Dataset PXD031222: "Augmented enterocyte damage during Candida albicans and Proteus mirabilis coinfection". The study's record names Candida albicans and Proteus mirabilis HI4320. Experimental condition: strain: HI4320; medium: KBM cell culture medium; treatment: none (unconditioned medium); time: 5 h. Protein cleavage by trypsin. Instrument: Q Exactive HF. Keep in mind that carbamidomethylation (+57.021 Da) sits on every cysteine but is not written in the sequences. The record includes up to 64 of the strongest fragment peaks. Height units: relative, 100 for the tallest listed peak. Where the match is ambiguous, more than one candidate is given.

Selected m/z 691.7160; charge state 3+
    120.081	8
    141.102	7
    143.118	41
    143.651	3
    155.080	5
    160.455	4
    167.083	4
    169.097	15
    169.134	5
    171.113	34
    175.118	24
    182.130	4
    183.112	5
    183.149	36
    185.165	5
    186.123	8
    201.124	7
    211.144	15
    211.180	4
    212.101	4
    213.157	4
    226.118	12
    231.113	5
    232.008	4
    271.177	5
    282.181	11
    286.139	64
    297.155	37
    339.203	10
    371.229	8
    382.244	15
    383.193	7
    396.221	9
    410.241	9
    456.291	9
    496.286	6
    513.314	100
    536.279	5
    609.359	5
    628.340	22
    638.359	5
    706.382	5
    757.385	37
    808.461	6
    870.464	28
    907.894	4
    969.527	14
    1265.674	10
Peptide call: GLDLPIAGAPAQVIEDGPAIR (0.99)
Elemental formula: C92H153N25O29; Intensity explained: 83%; Backbone bonds with an ion: 11 of 20; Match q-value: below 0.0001; Protein match: Na(+)-translocating NADH-quinone reductase subunit A (nqrA, B4EUT4); Residues: 7-27; Measured neutral mass: 2072.126 Da
Assigned peaks:
* 513.314 = y5
* 286.139 = b3
* 143.118 = a2
* 297.155 = internal-PAQ
* 757.385 = y7
* 183.149 = internal-LP-CO
* 171.113 = b2
* 870.464 = y8
* 175.118 = y1
* 628.340 = y6
* 211.144 = internal-LP
* 169.097 = internal-AP
* 969.527 = y9
* 226.118 = internal-GAP
* 282.181 = internal-PIA
* 1265.674 = y12
* 339.203 = internal-PIAG
* 396.221 = internal-PAQV
* 456.291 = y4
* 410.241 = internal-PIAGA
* 141.102 = internal-AP-CO
* 808.461 = b9
* 271.177 = y2-NH3
* 609.359 = b6
* 185.165 = internal-VI-CO
* 155.080 = internal-GP
* 213.157 = internal-VI